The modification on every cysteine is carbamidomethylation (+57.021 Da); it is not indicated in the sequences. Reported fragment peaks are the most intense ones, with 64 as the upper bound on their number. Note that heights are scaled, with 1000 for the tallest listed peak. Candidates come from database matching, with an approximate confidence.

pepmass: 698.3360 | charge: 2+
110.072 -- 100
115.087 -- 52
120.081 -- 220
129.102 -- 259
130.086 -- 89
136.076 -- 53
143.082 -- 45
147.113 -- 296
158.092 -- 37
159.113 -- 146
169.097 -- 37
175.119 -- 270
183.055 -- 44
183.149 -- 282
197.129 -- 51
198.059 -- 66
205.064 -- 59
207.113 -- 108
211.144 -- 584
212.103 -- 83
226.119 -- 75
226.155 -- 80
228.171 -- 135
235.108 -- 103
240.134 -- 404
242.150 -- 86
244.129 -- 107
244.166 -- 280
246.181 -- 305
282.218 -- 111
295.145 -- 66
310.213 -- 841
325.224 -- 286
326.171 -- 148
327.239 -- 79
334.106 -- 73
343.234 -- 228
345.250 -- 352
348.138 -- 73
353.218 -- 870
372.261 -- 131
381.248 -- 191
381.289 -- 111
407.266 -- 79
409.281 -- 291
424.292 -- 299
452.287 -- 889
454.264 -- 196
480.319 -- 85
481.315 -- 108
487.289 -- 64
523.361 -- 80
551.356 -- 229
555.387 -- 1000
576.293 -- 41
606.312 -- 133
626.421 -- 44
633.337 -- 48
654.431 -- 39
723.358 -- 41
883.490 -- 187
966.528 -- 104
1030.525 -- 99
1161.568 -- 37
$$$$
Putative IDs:
1) FSMM[+15.9949]GEPIDKPK - 0.90
Modifications: oxidation on M4 | Formula: C61H98N14O19S2 | Calculated mass: 1394.6574 Da | Explained intensity: 18% | Cleavages seen: 7 of 11 | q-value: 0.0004 | Neutral mass: 1394.657 Da
Interpreted peaks: 120.081 [imm F], 129.102 [y1-H2O], 130.086 [y1-NH3], 147.113 [y1], 207.113 [a2], 226.155 [y2-H2O], 235.108 [b2], 244.166 [y2], 348.138 [b3-H2O], 372.261 [y3], 487.289 [y4], 883.490 [y8], 966.528 [y9-CH4SO], 1030.525 [y9], 1161.568 [y10]

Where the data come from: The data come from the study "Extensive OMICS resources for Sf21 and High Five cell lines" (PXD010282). Species listed for the study: Spodoptera frugiperda and Trichoplusia ni. Sample conditions: strain: Sf21; material: cells; extract: tryptic peptides, high pH reversed-phase prefractionated; method: MaxQuant Andromeda peak list, HCD FTMS. Proteins were subjected to digestion with trypsin. The peak lists were processed by MaxQuant, which moves fragments of known charge to their 1+ m/z.